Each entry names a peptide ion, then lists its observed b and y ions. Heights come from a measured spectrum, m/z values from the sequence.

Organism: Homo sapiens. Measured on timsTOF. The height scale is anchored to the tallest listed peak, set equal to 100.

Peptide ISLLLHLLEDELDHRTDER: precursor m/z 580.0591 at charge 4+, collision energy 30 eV
304.162 / 43 = y2
314.207 / 55 = b3
407.202 / 100 = y6^2
427.292 / 75 = b4
585.779 / 81 = y9^2
643.292 / 20 = y10^2
677.434 / 55 = b6
707.813 / 64 = y11^2
764.355 / 72 = y12^2
813.396 / 44 = y6
820.897 / 93 = y13^2
889.427 / 75 = y14^2
945.969 / 51 = y15^2
1147.672 / 20 = b10
1170.550 / 73 = y9

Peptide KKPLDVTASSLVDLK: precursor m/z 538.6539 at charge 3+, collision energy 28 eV
260.197 / 38 = y2
354.250 / 28 = b3
375.224 / 18 = y3
391.742 / 70 = b7^2
474.292 / 89 = y4
582.361 / 23 = b5
587.376 / 55 = y5
620.369 / 51 = b12^2
674.408 / 48 = y6
679.382 / 41 = y13^2
681.429 / 100 = b6
743.430 / 50 = y14^2
761.440 / 53 = y7
782.477 / 41 = b7
832.477 / 39 = y8
853.514 / 19 = b8
933.525 / 7 = y9
1147.620 / 17 = y11

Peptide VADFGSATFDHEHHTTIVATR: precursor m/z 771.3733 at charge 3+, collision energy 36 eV
286.140 / 83 = b3
446.272 / 47 = y4
518.288 / 44 = y9^2
559.356 / 21 = y5
577.262 / 80 = b6
648.299 / 33 = b7
651.339 / 69 = y11^2
660.404 / 36 = y6
708.853 / 31 = y12^2
761.452 / 36 = y7
782.387 / 45 = y13^2
826.858 / 39 = b15^2
832.911 / 89 = y14^2
868.429 / 100 = y15^2
898.510 / 35 = y8
911.945 / 79 = y16^2
940.456 / 75 = y17^2
1013.990 / 32 = y18^2
1035.569 / 27 = y9
1071.504 / 77 = y19^2
1107.022 / 40 = y20^2
1164.612 / 22 = y10

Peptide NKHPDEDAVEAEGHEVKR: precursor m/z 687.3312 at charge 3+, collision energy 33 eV
303.214 / 10 = y2
334.696 / 42 = y5^2
363.206 / 29 = y6^2
380.204 / 43 = b3
402.282 / 27 = y3
418.680 / 47 = b7^2
454.199 / 42 = b8^2
527.767 / 30 = y9^2
531.325 / 34 = y4
577.302 / 29 = y10^2
668.384 / 38 = y5
721.326 / 22 = b6
725.405 / 39 = y6
840.895 / 100 = y15^2
854.448 / 58 = y7
907.390 / 20 = b8
909.424 / 83 = y16^2
925.485 / 5 = y8
1054.528 / 34 = y9
1339.660 / 25 = y12

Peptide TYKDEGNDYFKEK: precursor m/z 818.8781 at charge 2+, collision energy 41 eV
265.118 / 72 = b2
637.283 / 97 = b5
714.382 / 91 = y5
829.409 / 100 = y6
1086.438 / 91 = b9
1244.543 / 41 = y10

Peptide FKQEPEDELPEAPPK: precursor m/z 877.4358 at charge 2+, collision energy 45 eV
341.218 / 100 = y3
412.255 / 27 = y4
533.272 / 61 = b4
638.351 / 31 = y6
874.394 / 28 = b7
1124.547 / 40 = y10
1221.600 / 49 = y11
1478.701 / 31 = y13